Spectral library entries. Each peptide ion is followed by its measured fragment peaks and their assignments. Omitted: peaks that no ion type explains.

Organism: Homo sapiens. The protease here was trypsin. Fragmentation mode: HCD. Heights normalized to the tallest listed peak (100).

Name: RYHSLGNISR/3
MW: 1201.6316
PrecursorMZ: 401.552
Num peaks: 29
110.073 19 immonium H
112.089 3 immonium R-NH3
157.109 3 y1-H2O
158.094 8 y1-NH3
172.073 4 internal-GN
175.121 18 y1
229.122 7 b3^2
245.126 4 y2-NH3
262.154 16 y2
272.637 4 b4^2
285.159 2 internal-LGN
292.179 8 a2
303.146 2 b2-NH3
320.174 14 b2
375.236 10 y3
429.240 10 a3
439.227 2 b3-H2O
457.235 39 b3
472.256 3 y4-NH3
489.284 16 y4
516.274 3 a4
526.251 14 b4-H2O
529.280 5 y5-NH3
544.268 24 b4
546.305 100 y5
657.354 3 b5
659.389 18 y6
746.425 17 y7
828.413 3 b7
Certainty: confident

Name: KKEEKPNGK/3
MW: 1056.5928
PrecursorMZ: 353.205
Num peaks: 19
129.103 100 b2^2
130.087 5 y1-NH3
147.112 6 y1
204.135 6 y2
208.118 20 y4^2
212.103 5 internal-PN
240.172 6 b2-NH3
258.145 4 b4^2
301.150 5 y3-NH3
318.176 5 y3
347.530 70 p-NH3^3
392.202 16 y7-H2O^2
392.698 5 y7-NH3^2
415.231 42 y4
456.743 25 y8-NH3^2
465.257 35 y8^2
515.288 7 b4
543.331 4 y5
801.408 7 y7
Certainty: confident

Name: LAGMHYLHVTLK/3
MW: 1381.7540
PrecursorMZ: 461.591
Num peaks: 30
104.053 13 immonium M
110.071 100 immonium H
129.102 55 y1-H2O
130.086 47 y1-NH3
136.076 30 immonium Y
147.113 71 y1
157.133 90 a2
173.128 6 internal-VT-CO
185.128 32 b2
201.123 9 internal-VT
237.135 6 internal-HV
242.150 11 b3
242.186 5 y2-H2O
260.197 29 y2
273.134 8 internal-HY-CO
301.129 8 internal-HY
326.128 27 internal-GMH
361.244 43 y3
397.165 12 internal-AGMH
414.213 10 internal-HYL
489.191 8 internal-GMHY
513.281 5 internal-YLHV
551.271 5 internal-HYLH
597.371 25 y5
635.339 7 y11^2
645.316 5 a6
673.313 16 b6
710.456 30 y6
873.520 47 y7
1010.576 11 y8
Certainty: confident

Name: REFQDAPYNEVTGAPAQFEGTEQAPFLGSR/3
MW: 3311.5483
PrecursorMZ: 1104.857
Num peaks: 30
297.155 38 internal-PAQ
319.172 35 y3
375.169 16 internal-PYN
432.256 7 y4
504.211 8 internal-PYNE
561.280 7 b4
573.269 9 internal-PAQFE
625.770 33 b10^2
676.389 100 y6
745.842 6 b13-NH3^2
747.344 48 b6
859.419 19 y16-NH3^2
867.925 29 y16^2
875.479 22 y8
973.490 7 y19-H2O^2
979.469 6 a8
1004.531 18 y9
1007.465 15 b8
1121.512 8 b9
1162.583 53 y11
1250.544 28 b10
1291.625 34 y12
1349.618 26 b11
1438.709 31 y13
1450.668 6 b12
1451.672 9 b12 iso1
1550.726 26 a14
1578.718 75 b14
1579.716 79 b14 iso1
1734.840 58 y16
Certainty: confident